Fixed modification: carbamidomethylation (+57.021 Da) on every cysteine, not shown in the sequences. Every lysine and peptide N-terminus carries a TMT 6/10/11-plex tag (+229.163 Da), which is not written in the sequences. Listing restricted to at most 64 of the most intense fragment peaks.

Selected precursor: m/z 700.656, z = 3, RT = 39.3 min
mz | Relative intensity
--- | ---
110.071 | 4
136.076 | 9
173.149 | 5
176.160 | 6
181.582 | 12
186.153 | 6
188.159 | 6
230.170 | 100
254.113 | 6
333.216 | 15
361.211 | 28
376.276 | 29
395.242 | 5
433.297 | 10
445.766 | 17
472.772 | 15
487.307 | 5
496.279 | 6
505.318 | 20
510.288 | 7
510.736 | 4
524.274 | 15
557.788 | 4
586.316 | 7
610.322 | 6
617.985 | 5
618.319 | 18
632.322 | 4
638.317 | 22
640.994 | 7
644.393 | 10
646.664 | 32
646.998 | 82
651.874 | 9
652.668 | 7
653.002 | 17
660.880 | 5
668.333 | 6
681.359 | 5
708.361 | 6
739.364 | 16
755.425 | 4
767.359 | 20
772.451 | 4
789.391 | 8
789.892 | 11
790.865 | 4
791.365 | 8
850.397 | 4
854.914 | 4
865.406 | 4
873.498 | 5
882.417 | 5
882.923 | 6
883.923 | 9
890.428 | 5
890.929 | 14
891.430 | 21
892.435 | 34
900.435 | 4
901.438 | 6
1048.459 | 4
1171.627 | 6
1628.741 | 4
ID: MYNEM(+15.99)S(+79.97)ETQREK
Estimated confidence: confident, 99%
Modifications: oxidation on M5 and phosphorylation on S6
Calculated monoisotopic mass: 2098.9470 Da
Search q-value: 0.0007
Source protein: WD repeat-containing protein, putative (PF3D7_1410300, Q8ILZ2)
Explained peaks: Y immonium = 136.076 | tag ion = 230.170 | a1 = 333.216 | b1 = 361.211 | y1 = 376.276 | y4²⁺ = 395.242 | y5²⁺ = 445.766 | y2-H2O = 487.307 | a2 = 496.279 | y2 = 505.318 | y6²⁺ = 510.288 | b2 = 524.274 | a3 = 610.322 | y8-H3PO4²⁺ = 618.319 | b3 = 638.317 | y3-NH3 = 644.393 | a4 = 739.364 | b4 = 767.359 | y4-NH3 = 772.451 | b5-CH4SO = 850.397 | y5-NH3 = 873.498

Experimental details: Derived from Plasmodium falciparum 3D7. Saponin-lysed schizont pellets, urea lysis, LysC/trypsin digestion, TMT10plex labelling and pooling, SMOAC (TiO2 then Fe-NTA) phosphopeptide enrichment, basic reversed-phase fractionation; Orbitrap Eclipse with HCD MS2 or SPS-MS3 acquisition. Sample details: strain: 3D7 DiCre PP7-HA:loxP; material: schizonts (saponin-lysed parasite pellet); medium: RPMI 1640 with Albumax II in human erythrocytes; extract: SMOAC phosphopeptide enrichment, basic reversed-phase fractionation; tmt channels: vehicle (DMSO) vs rapamycin-induced PP7 disruption, 5 each; fraction: fraction 4. Proteolysis was carried out with trypsin. The fragmentation method was HCD, and the measurements were made on Orbitrap Eclipse.